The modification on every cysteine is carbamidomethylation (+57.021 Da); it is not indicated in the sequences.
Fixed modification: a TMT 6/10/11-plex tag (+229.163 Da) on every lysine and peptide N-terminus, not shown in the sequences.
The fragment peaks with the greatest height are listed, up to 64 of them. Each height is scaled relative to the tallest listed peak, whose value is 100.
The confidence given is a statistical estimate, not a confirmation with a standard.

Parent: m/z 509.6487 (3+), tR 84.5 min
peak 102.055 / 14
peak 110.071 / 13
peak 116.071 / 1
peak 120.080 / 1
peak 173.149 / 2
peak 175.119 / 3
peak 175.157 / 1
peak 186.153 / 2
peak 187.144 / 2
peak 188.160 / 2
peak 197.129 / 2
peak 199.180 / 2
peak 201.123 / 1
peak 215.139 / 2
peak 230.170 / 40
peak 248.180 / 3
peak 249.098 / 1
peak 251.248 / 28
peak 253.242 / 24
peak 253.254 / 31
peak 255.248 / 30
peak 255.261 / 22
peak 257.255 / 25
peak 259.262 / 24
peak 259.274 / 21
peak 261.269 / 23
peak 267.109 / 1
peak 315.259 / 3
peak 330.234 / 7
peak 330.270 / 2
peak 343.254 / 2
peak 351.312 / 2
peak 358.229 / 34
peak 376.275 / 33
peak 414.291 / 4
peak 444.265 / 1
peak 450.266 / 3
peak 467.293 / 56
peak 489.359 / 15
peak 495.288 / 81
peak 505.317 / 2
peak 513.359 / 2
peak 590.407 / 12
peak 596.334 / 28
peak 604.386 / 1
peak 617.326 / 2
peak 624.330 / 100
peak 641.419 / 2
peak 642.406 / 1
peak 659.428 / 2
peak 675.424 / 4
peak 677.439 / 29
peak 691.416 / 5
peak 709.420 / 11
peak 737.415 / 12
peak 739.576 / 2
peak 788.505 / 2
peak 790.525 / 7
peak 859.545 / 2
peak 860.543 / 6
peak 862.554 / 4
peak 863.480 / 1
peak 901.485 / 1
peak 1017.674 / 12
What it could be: {"QHEIISTLK": "99%"}
PTMs: only the fixed ones
Calculated mass: 1525.9234 Da
Precursor neutral mass: 1525.924 Da
Fragment annotation:
peak 102.055 / 14 (Imm-E)
peak 110.071 / 13 (Imm-H)
peak 116.071 / 1 (none)
peak 120.080 / 1 (none)
peak 173.149 / 2 (none)
peak 175.119 / 3 (none)
peak 175.157 / 1 (none)
peak 186.153 / 2 (none)
peak 187.144 / 2 (int(TL-CO))
peak 188.160 / 2 (none)
peak 197.129 / 2 (int(TL-H2O))
peak 199.180 / 2 (none)
peak 201.123 / 1 (int(IS))
peak 215.139 / 2 (int(TL))
peak 230.170 / 40 (intact tag)
peak 248.180 / 3 (none)
peak 249.098 / 1 (int(HE-H2O))
peak 251.248 / 28 (none)
peak 253.242 / 24 (none)
peak 253.254 / 31 (none)
peak 255.248 / 30 (none)
peak 255.261 / 22 (none)
peak 257.255 / 25 (none)
peak 259.262 / 24 (none)
peak 259.274 / 21 (none)
peak 261.269 / 23 (none)
peak 267.109 / 1 (int(HE))
peak 315.259 / 3 (none)
peak 330.234 / 7 (a(1))
peak 330.270 / 2 (none)
peak 343.254 / 2 (none)
peak 351.312 / 2 (none)
peak 358.229 / 34 (b(1))
peak 376.275 / 33 (y(1))
peak 414.291 / 4 (none)
peak 444.265 / 1 (none)
peak 450.266 / 3 (none)
peak 467.293 / 56 (a(2))
peak 489.359 / 15 (y(2))
peak 495.288 / 81 (b(2))
peak 505.317 / 2 (none)
peak 513.359 / 2 (none)
peak 590.407 / 12 (y(3))
peak 596.334 / 28 (a(3))
peak 604.386 / 1 (none)
peak 617.326 / 2 (none)
peak 624.330 / 100 (b(3))
peak 641.419 / 2 (none)
peak 642.406 / 1 (none)
peak 659.428 / 2 (y(4)-H2O)
peak 675.424 / 4 (none)
peak 677.439 / 29 (y(4))
peak 691.416 / 5 (none)
peak 709.420 / 11 (a(4))
peak 737.415 / 12 (b(4))
peak 739.576 / 2 (none)
peak 788.505 / 2 (none)
peak 790.525 / 7 (y(5))
peak 859.545 / 2 (none)
peak 860.543 / 6 (none)
peak 862.554 / 4 (none)
peak 863.480 / 1 (none)
peak 901.485 / 1 (none)
peak 1017.674 / 12 (none)

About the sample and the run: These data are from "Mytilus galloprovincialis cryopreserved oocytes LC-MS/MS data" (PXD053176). Organism of origin: Mytilus galloprovincialis. Conditions of this sample: material: oocytes; multiplexed conditions: seawater control, DMSO 1.5 M, ethylene glycol 1.5 M, each cryoprotectant with flash freezing or monitored slow freezing; fraction: 5. Digestion enzyme: trypsin. Measurements were performed with LTQ Orbitrap Elite as the instrument.